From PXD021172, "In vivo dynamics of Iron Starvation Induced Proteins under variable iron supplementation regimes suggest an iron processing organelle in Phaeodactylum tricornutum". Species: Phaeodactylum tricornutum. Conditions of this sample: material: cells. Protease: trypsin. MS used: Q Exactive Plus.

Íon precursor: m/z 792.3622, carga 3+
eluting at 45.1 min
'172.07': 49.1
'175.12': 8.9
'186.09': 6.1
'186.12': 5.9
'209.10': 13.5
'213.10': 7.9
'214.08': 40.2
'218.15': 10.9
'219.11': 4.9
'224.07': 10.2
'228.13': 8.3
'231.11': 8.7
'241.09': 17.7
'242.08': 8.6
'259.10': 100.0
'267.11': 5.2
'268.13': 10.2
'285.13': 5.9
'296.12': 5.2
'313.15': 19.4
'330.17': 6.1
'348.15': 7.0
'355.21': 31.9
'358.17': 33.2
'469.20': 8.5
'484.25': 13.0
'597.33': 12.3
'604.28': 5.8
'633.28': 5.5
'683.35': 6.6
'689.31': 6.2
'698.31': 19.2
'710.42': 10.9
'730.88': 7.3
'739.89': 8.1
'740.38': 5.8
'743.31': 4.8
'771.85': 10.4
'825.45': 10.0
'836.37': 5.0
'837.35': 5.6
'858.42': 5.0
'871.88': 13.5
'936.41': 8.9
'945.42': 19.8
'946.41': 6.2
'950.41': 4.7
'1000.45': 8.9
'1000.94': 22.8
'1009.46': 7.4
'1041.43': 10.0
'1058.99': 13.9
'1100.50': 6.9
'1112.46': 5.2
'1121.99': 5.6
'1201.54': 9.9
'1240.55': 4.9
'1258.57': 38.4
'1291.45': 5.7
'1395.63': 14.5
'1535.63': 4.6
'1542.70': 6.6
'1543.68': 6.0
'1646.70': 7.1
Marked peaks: {"y2 +AK": 218.15, "y3 +H": 355.21, "y4 +E": 484.25, "y5 +L": 597.33, "y6 +I": 710.42, "y7 +D": 825.45, "y9 +C[Carbamidomethyl]D": 1100.50, "y10 +T": 1201.54, "y11 +G": 1258.57, "y12 +H": 1395.63, "y12++": 698.31, "y13 +F": 1542.70, "y13++": 771.85, "y14++ +E": 836.37, "y15++ +A": 871.88, "y16++ +F": 945.42, "y17++ +Q": 1009.46, "y18++ +V": 1058.99, "b2 +[Carbamidomethyl]-SN": 259.10, "b3 +V": 358.17, "b16++": 946.41, "y11-H2O": 1240.55, "y12-H2O++": 689.31, "y16-H2O++": 936.41, "y17-H2O++": 1000.45, "y17-NH3++": 1000.94, "b2-H2O": 241.09, "b2-NH3": 242.08, "b4-NH3": 469.20, "a2": 231.11, "a3": 330.17, "HA internal": 209.10, "FA internal": 219.11, "VQ internal": 228.13, "EH internal": 267.11, "FH internal": 285.13, "FAE internal": 348.15}
First choice: [Carbamidomethyl]-SNVQFAEFHGTC[Carbamidomethyl]DDILEHAK, medium, 65%